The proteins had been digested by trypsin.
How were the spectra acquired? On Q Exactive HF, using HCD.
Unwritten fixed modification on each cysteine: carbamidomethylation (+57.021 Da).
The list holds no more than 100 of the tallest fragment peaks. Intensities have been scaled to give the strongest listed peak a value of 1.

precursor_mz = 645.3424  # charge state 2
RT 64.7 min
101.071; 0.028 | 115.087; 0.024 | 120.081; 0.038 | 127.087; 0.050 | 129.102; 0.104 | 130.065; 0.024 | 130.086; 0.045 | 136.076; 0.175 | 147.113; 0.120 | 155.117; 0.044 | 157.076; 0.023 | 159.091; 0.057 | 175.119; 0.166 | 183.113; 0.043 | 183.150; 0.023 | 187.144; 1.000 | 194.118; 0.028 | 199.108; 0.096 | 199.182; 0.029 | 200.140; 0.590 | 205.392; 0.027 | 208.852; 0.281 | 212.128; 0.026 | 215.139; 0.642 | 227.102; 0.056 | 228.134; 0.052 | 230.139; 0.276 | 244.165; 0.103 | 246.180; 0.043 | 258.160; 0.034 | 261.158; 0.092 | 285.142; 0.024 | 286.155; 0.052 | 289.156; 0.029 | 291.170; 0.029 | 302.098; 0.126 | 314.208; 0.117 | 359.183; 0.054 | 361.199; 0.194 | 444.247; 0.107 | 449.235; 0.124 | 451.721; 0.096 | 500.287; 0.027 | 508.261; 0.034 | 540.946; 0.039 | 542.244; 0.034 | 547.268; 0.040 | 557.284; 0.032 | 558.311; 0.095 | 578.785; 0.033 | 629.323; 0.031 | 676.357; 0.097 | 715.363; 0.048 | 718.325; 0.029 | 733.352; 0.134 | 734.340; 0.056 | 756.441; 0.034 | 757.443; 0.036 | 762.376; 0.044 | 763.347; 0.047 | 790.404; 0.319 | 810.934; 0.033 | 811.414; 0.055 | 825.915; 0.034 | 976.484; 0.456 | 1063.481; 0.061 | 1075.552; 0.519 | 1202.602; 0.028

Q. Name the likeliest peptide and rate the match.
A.
1) TIVWNNLSSQK | highly likely, 90%

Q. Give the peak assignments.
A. y1 at 147.113, y4 at 449.235, y6 at 676.357, y7 at 790.404, y8 at 976.484, y9 at 1075.552, b2 at 215.139, b3 at 314.208, b4 at 500.287, y1-H2O at 129.102, y1-NH3 at 130.086, a2 at 187.144, int. NL-CO at 200.140, int. NL at 228.134, int. VW-CO at 258.160, int. VW at 286.155, Imm-Q at 101.071, Imm-W at 159.091

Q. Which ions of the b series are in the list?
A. b2, b3 and b4.

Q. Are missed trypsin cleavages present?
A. There are none.